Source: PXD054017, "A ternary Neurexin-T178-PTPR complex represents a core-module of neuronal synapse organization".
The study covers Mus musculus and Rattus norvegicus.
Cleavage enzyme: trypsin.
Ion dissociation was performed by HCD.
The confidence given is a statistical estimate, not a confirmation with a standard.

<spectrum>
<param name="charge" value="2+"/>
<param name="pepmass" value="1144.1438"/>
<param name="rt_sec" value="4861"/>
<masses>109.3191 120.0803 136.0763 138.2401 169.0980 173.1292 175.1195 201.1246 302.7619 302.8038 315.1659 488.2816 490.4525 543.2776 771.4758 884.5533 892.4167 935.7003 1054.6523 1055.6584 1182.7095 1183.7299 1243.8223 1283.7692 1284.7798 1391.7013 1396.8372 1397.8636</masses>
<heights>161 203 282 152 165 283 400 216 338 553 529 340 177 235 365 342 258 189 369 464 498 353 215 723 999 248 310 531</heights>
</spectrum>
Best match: SLNVESNFITGAGILALVEALR, probability 0.99
PTMs: none | Protein: Tropomodulin-2 (Tmod2, P70566) | Position in protein: 258-279 | Taxon: Rattus norvegicus | Observed mass: 2286.273 Da | Order not fixed by the main ion series: S1-L2, V4-E5, S6-F8, G11-A12, G13-I14, A16-V18, E19-L21
Annotation: 120.0803: immonium F, 173.1292: a2, 175.1195: y1, 201.1246: b2, 315.1659: b3, 488.2816: y4, 543.2776: b5, 771.4758: y7, 884.5533: y8, 1054.6523: y10, 1055.6584: y10 iso1, 1182.7095: y12, 1283.7692: y13, 1284.7798: y13 iso1, 1396.8372: y14